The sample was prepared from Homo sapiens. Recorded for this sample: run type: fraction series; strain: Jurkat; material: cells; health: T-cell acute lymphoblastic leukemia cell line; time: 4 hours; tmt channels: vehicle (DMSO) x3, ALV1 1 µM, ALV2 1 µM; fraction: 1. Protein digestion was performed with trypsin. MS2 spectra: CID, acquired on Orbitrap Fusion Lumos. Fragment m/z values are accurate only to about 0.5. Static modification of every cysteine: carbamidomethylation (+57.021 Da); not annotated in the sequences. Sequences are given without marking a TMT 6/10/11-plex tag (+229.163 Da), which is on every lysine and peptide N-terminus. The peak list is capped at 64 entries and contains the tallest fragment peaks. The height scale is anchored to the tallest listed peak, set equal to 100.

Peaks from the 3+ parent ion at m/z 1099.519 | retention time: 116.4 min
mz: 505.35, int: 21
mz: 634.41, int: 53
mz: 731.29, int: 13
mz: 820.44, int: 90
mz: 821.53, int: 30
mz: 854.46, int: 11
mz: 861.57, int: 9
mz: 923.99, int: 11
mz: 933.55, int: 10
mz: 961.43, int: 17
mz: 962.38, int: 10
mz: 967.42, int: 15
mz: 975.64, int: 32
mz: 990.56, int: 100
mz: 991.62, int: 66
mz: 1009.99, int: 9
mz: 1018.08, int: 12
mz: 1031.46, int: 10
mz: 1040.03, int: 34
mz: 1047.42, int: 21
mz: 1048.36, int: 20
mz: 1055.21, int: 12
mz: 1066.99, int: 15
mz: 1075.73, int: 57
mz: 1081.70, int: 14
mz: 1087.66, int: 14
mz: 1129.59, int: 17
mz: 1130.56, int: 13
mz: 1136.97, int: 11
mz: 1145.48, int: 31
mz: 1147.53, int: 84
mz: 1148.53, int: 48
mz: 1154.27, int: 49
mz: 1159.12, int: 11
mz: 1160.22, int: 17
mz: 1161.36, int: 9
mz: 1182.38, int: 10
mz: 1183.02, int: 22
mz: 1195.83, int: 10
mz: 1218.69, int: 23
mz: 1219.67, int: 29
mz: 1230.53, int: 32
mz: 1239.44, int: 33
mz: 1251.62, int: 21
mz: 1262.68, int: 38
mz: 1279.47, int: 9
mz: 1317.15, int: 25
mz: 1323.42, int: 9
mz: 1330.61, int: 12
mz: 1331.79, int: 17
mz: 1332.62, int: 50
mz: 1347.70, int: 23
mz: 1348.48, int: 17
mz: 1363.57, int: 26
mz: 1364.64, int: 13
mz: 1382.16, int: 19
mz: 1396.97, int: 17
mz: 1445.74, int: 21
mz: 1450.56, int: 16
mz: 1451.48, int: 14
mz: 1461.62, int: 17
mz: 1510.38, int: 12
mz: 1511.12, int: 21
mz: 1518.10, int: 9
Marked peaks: {"990.56": "y6+", "820.44": "y4+", "1147.53": "b8+", "991.62": "y6+ isotope", "1075.73": "y16++", "634.41": "y3+", "1154.27": "b18++", "1148.53": "b8+ isotope", "1262.68": "b9+", "1040.03": "b16++", "1239.44": "b20++", "975.64": "b15++", "821.53": "y4+ isotope", "1363.57": "b10+", "1218.69": "y8+", "1347.70": "y9+", "505.35": "y2+", "961.43": "b6+", "1129.59": "b8-H2O+", "1450.56": "b11+", "967.42": "y14++", "1451.48": "b11+ isotope", "731.29": "b4+", "1364.64": "b10+ isotope", "1018.08": "y15++", "923.99": "y13++", "854.46": "b13++", "962.38": "b6+ isotope", "933.55": "y5+"}
First choice: ENEEETSVDTSQENQEDLGLWEEK
How sure: confident
Modifications: only the fixed ones
Theoretical neutral mass: 3295.5258 Da
Bonds covered: 14 of 23
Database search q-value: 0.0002
From protein: Neutral alpha-glucosidase C (GANC, Q8TET4)
Order not shown by the fragments: E1-E4, E5-T6, S7-V8, Q12-E13, N14-Q15, D17-L18, E23-K24